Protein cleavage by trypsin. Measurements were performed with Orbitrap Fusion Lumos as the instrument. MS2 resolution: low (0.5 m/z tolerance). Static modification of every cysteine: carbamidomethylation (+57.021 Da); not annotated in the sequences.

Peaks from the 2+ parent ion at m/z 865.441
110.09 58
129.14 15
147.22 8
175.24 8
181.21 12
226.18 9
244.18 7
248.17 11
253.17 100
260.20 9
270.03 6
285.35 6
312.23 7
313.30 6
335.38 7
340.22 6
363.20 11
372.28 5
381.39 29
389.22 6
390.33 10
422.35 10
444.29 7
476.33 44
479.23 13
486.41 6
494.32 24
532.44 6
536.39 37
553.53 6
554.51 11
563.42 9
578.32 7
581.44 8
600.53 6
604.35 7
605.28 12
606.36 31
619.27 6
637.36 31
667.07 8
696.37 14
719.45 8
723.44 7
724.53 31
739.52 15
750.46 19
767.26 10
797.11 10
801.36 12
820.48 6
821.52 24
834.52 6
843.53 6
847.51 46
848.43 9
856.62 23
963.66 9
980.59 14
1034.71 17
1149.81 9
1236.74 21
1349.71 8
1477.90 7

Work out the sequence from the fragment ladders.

The precursor is at m/z 865.441, its charge is 2+, and its neutral mass is 1728.867 Da.

y series, read from the C-terminus, beginning at water plus a proton (19.018):
y1 147.22: +128.20 = K/Q
y2 248.17: +100.95 = T
y3 335.38: +87.21 = S
y4 422.35: +86.97 = S
y5 479.23: +56.88 = G
y6 536.39: +57.16 = G
y7 637.36: +100.97 = T
y 963.66: +326.30 = maybe Y + Y
y 1034.71: +71.05 = A
y 1149.81: +115.10 = D
y 1236.74: +86.93 = S
y 1349.71: +112.97 = L/I
y 1477.90: +128.19 = K/Q
MH+ minus the last y ion: 251.97 = a gap, perhaps D + H

b ladder as read from the N-terminus, with a proton (1.007) as the base:
b2 253.17: +252.16 = a gap, perhaps D + H
b3 381.39: +128.22 = K/Q
b4 494.32: +112.93 = L/I
b5 581.44: +87.12 = S
b6 696.37: +114.93 = D
b 980.59: +284.22 = a gap, perhaps F + H, or H + M(+15.99), or K/Q + R

The complement of y 963.66 lies 213.37 from b 980.59: a gap, perhaps G + R, or N + V
The complement of y 637.36 lies 112.93 from b 980.59: L/I

Combined: <252.16>(K/Q)LSDA<213.37>LTGGSST(K/Q). These steps give only the mass of each gap. Any L could be I.

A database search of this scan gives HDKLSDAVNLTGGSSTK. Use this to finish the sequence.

- HD: calculated 252.086, observed 252.16
- VN: calculated 213.111, observed 213.37
Whole peptide: calculated 1728.864 Da, measured 1728.867.

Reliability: 99%
Interpreted peaks:
y1-H2O+	129.14
y1+	147.22
y2+	248.17
b2+	253.17
y3+	335.38
b3-H2O+	363.20
b3+	381.39
y4+	422.35
b4-H2O+	476.33
y5+	479.23
b4+	494.32
y6+	536.39
b5-H2O+	563.42
b5+	581.44
y7+	637.36
b6+	696.37
y15++ or a7+	739.52
y8+ or b7-NH3+	750.46
y16++	797.11
y9-NH3+	847.51
y9-NH3+ iso1	848.43
precursor-H2O++	856.62
y10+	963.66
b9+	980.59
y11+	1034.71
y12+	1149.81
y13+	1236.74
y14+	1349.71
y15+	1477.90